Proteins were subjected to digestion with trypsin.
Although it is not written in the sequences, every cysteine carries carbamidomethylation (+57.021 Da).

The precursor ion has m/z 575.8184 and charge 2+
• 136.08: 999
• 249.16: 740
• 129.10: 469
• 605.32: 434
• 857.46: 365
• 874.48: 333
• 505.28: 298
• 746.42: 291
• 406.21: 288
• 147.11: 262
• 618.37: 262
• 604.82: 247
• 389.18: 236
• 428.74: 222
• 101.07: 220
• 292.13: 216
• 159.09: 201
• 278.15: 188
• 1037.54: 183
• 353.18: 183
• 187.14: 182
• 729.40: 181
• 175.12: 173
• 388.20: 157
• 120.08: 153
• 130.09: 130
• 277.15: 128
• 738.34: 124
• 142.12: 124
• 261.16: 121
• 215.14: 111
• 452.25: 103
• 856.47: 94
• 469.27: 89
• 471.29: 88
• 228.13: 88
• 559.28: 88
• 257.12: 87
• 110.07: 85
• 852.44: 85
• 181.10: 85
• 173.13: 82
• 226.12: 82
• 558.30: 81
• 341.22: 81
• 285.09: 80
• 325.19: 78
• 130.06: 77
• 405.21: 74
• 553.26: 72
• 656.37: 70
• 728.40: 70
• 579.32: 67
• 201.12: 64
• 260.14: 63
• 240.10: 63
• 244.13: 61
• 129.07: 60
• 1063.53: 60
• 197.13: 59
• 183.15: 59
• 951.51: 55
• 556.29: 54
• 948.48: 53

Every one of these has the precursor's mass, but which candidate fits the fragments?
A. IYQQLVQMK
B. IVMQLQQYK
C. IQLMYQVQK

A, IYQQLVQMK. b and y ion matches: 10 for A, 2 for B and 2 for C.

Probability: 0.99
Fragment matches: 101.07 (immonium Q); 129.10 (y(1)-H2O+); 130.09 (y(1)-NH3+); 136.08 (immonium Y); 147.11 (y(1)+); 228.13 (internal VQ); 249.16 (a(2)+); 257.12 (internal QQ); 260.14 (y(2)-H2O+); 277.15 (b(2)+); 278.15 (y(2)+); 292.13 (internal YQ); 341.22 (internal QLV); 388.20 (y(3)-H2O+); 389.18 (y(3)-NH3+); 405.21 (b(3)+); 406.21 (y(3)+); 469.27 (internal QQLV); 505.28 (y(4)+); 618.37 (y(5)+); 729.40 (y(6)-NH3+); 746.42 (y(6)+); 857.46 (y(7)-NH3+); 874.48 (y(7)+); 1037.54 (y(8)+)